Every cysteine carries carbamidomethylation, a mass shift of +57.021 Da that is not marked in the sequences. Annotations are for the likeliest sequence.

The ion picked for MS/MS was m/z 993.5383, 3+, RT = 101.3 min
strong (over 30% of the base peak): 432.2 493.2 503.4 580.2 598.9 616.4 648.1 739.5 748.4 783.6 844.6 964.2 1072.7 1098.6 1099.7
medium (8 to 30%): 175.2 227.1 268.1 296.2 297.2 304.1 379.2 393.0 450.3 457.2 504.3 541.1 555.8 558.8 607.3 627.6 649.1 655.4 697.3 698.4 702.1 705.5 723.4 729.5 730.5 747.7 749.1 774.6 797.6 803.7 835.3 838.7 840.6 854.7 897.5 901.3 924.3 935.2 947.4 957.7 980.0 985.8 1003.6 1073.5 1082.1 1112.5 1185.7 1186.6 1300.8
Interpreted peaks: 175.2 is y1, 304.1 is y2, 432.2 is y3, 503.4 is y4, 616.4 is y5, 729.5 is y6, 844.6 is y7, 957.7 is y8, 1072.7 is y9, 1185.7 is y10, 1300.8 is y11, 655.4 is b6, 450.3 is b8++, 1098.6 is b10, 648.1 is b12++, 697.3 is b13++, 897.5 is b17++, 296.2 is b3-H2O, 504.3 is y4 13C
Proposed peptide: LAEGQRFPQAPVVTLADIDLDLIAQER, 99%
PTMs: none; Theoretical neutral mass: 2977.5873 Da; Precursor error: +1.9 ppm; Matched intensity: 36%; Bonds covered: 16 of 26; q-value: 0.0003; Precursor neutral mass: 2977.593 Da; Residues the ladder does not order: L1-R6, F7-P8, Q9-A10, P11-V12, T14-A16

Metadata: This one is from Methylorubrum extorquens PA1. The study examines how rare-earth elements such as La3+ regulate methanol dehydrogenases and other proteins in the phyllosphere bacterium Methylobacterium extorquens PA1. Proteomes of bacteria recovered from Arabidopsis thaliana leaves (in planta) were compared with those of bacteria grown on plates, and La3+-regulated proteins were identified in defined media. Sample conditions: strain: PA1; material: bacterial cells. Protease used: trypsin. MS2 spectra: HCD, acquired on Orbitrap Fusion. MS2 resolution: low (0.5 m/z tolerance).